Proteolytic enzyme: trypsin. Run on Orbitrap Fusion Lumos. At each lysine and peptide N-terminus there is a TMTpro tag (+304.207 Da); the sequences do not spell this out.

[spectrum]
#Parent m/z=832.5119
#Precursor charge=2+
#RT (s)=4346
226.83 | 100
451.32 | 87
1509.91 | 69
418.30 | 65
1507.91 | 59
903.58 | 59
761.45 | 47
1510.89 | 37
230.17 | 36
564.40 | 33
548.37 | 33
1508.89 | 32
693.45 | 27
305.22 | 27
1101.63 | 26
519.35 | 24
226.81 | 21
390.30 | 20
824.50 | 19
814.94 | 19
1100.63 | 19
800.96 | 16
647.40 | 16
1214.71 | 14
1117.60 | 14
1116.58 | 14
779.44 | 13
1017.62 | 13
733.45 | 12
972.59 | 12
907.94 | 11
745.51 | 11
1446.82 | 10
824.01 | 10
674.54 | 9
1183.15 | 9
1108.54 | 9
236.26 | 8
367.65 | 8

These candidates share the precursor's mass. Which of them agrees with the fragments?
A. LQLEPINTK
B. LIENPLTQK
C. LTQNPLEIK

Answer: C

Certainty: confident, 99%
Explained peaks: tag ion (305.22), a_1 (390.30), b_1 (418.30), y_1 (451.32), b_2 (519.35), y_2 (564.40), b_3 (647.40), y_3 (693.45), a_4 (733.45), b_4 (761.45), y_5 (903.58), y_6 (1017.62), b_7 (1100.63)